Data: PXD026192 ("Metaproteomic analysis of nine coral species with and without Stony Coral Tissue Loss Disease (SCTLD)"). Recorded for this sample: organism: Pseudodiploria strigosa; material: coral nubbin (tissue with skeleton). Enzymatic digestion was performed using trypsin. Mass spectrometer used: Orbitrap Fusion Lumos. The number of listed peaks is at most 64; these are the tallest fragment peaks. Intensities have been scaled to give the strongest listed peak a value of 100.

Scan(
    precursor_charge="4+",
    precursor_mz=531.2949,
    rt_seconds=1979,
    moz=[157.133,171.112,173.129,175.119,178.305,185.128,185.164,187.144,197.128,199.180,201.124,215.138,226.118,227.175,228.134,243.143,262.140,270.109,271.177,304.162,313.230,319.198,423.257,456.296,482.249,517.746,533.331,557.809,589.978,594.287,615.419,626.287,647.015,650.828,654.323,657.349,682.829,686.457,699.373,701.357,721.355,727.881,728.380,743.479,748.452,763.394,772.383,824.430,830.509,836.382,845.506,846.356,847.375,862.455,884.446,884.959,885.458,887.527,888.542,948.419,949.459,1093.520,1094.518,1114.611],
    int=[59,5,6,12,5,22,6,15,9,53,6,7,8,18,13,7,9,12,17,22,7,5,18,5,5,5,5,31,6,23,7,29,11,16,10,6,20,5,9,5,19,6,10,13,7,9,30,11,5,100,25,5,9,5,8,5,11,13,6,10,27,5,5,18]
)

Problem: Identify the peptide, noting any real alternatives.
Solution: AIAVNKAGPGEPGDPSKTITAK
Certainty: 0.99

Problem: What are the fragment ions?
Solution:
| m/z | ion |
|---|---|
| 157.133 | a2 |
| 185.128 | b2 |
| 201.124 | y2-NH3 |
| 226.118 | internal-AGP |
| 270.109 | internal-PGD |
| 319.198 | y3 |
| 423.257 | y8(2+) |
| 533.331 | y5 |
| 557.809 | y11(2+) |
| 589.978 | y18(3+) |
| 699.373 | y14(2+) |
| 727.881 | y15(2+) |
| 728.380 | y15(2+) iso1 |
| 748.452 | y7 |
| 763.394 | y16(2+) |
| 845.506 | y8 |
| 1114.611 | y11 |

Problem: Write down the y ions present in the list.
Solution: y3, y5, y7, y8, y11, y14, y15, y16 and y18.

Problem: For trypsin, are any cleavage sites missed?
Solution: n = 2; after K6 and K17.

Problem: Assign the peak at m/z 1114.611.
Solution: The peak at m/z 1114.611 comes from y11, that is, the last 11 residues (PGDPSKTITAK), charge 1+.